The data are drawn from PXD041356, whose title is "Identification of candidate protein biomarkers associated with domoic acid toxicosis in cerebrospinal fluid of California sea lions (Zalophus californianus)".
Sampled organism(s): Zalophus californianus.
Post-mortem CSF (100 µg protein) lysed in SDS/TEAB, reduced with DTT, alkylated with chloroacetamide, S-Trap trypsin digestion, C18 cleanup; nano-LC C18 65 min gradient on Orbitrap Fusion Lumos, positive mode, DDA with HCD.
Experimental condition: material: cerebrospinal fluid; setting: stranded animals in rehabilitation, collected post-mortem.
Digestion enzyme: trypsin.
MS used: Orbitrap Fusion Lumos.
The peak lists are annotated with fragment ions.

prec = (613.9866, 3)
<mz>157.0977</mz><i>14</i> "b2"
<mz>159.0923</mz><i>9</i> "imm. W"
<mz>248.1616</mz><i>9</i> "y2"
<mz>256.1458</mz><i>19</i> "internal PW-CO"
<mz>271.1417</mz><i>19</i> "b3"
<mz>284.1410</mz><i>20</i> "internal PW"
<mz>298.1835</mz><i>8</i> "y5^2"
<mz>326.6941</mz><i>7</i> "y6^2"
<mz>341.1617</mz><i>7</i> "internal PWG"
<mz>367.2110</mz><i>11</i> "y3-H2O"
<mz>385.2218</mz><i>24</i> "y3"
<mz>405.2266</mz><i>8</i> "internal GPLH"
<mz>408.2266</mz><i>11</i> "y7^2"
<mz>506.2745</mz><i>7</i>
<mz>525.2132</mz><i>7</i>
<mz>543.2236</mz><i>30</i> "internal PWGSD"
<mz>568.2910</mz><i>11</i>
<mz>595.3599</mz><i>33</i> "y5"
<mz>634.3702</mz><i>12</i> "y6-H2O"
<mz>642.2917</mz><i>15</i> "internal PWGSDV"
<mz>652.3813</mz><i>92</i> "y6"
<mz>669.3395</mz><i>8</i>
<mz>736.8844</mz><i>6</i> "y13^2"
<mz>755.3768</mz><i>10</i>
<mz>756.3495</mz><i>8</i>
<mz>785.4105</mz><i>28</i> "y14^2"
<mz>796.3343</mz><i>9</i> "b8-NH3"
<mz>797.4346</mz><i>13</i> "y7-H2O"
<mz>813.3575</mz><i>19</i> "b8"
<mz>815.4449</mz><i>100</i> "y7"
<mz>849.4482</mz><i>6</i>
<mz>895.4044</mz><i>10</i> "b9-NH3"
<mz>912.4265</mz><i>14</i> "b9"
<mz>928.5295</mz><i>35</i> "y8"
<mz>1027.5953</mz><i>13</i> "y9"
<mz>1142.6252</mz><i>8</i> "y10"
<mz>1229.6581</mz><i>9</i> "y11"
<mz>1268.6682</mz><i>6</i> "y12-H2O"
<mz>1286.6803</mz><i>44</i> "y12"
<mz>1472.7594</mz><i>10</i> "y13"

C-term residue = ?
K = lysine.

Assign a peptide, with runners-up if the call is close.
  VGNPWGSDVLYGPLHTK, probability 99%